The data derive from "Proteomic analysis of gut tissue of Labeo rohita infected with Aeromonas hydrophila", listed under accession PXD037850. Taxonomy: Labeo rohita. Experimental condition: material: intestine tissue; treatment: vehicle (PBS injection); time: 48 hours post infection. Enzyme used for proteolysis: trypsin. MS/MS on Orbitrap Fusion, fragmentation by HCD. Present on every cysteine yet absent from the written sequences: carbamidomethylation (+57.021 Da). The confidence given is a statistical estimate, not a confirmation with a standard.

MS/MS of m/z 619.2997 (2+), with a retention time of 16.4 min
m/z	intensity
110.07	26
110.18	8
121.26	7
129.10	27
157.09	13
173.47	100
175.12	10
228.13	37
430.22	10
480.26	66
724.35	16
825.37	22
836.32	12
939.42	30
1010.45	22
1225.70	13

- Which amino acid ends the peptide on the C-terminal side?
  Arginine, written R.

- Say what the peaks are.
  y1 +R = 175.12, y4 +PHA = 480.26, y6 +ED = 724.35, y7 +T = 825.37, y8 +N = 939.42, y9 +A = 1010.45, b2 +GV = 157.09, b3 +A = 228.13, a2 = 129.10, imm H = 110.07

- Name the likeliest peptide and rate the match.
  {"GVAANTEDPHAR": "99%"}

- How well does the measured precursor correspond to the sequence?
  m/z (calc) = 619.2996; error = +0.1 ppm.

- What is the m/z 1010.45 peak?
  Peak at m/z 1010.45, assigned y9: the last 9 residues (ANTEDPHAR), charge 1+.

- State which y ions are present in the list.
  y1, y4, y6, y7, y8 and y9.

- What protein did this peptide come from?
  Talin-1 isoform X1 (ROHU_010429, A0A498LW71), residues 1097 to 1108 (not unique: other genes encoding it, 1).